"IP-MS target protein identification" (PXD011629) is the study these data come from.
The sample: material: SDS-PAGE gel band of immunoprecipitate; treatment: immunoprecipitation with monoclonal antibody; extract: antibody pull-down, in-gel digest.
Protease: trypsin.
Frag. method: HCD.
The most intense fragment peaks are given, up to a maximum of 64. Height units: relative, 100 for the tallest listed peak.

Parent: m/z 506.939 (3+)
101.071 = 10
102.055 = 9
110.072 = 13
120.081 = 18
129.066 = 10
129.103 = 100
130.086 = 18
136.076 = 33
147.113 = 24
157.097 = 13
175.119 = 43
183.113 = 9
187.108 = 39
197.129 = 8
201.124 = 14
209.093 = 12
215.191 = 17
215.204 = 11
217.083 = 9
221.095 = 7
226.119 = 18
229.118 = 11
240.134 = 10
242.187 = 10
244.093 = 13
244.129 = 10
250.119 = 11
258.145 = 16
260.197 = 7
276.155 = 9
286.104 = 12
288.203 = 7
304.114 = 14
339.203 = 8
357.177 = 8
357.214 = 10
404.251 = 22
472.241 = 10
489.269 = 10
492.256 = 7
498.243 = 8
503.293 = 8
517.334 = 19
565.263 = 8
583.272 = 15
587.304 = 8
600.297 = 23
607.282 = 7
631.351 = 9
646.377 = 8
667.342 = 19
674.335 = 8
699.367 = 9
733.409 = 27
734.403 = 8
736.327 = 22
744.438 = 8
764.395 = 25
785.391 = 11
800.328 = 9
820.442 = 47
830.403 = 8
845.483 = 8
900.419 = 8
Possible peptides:
- DKLDQVSSEIKEK	99%
Mods: none | Chemical formula: C64H111N17O25 | Explained intensity: 46% | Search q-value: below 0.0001 | From protein: Very-long-chain 3-oxoacyl-CoA reductase (HSD17B12, Q53GQ0) | Observed mass: 1517.795 Da | Order taken from the database: D1-K2
Peak annotations: y1 (147.113) | y2 (276.155) | y3 (404.251) | y4 (517.334) | y5 (646.377) | y6 (733.409) | y7 (820.442) | b2 (244.129) | b3 (357.214) | b4 (472.241) | b5 (600.297) | b6 (699.367) | y1-H2O (129.103) | y1-NH3 (130.086) | y2-H2O (258.145) | b2-H2O (226.119) | b3-H2O (339.203) | b5-NH3 (583.272) | SSE-H2O internal (286.104) | SSE internal (304.114) | LDQ internal (357.177) | Imm-Q (101.071) | Imm-E (102.055)